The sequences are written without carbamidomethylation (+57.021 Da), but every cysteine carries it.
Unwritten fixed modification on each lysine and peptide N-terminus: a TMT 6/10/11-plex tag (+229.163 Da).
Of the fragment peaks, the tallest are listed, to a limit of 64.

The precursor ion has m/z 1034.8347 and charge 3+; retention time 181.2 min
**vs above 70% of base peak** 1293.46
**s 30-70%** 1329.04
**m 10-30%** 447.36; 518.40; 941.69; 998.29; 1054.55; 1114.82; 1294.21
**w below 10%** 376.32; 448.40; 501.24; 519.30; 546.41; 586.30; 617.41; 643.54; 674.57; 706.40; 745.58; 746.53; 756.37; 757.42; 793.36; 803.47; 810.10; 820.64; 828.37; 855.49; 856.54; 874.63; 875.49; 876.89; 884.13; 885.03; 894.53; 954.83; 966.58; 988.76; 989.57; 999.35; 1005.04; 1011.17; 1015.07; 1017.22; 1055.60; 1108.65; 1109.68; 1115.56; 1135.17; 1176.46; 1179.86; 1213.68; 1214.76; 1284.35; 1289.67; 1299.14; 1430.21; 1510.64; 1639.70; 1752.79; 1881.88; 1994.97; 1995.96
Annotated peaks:
447.36	y2 +KA
518.40	y3 +A
745.58	y5 +QV
874.63	y6 +E
1108.65	y8 +AY
706.40	b4
793.36	b5 +S
894.53	b6 +T
1054.55	b7 +C
1510.64	b11
1639.70	b12 +E
820.64	b12^2
1752.79	b13 +I
876.89	b13^2
1881.88	b14 +E
941.69	b14^2
1994.97	b15 +L
998.29	b15^2
1114.82	b17^2 +AY
1293.46	b20^2 +EQV
1329.04	b21^2 +A
856.54	y6-H2O
448.40	y2 isotope
519.30	y3 isotope
746.53	y5 isotope
875.49	y6 isotope
1055.60	b7 isotope
1109.68	y8 isotope
1995.96	b15 isotope
Candidate sequences:
  EEFASTCPDDEEIELAYEQVAKA 99%
Mods: only the fixed ones
Precursor mass error: +1.0 ppm
Intensity explained: 66%
Bond coverage: 13 of 22
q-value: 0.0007
Protein: Chloride intracellular channel protein 1 (CLIC1, O00299)
Species: Homo sapiens
Neutral mass: 3101.482 Da
Termini: one end was not made by the enzyme

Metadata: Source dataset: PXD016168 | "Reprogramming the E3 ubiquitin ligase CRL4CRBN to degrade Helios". Material from Homo sapiens was analysed. The sample: run type: fraction series; strain: Jurkat; material: cells; health: T-cell acute lymphoblastic leukemia cell line; time: 4 hours; tmt channels: vehicle (DMSO) x3, ALV1 1 µM, ALV2 1 µM; fraction: 14. Enzymatic digestion was performed using trypsin. Fragmentation by CID; spectra measured on Orbitrap Fusion Lumos. Fragment m/z values are accurate only to about 0.5.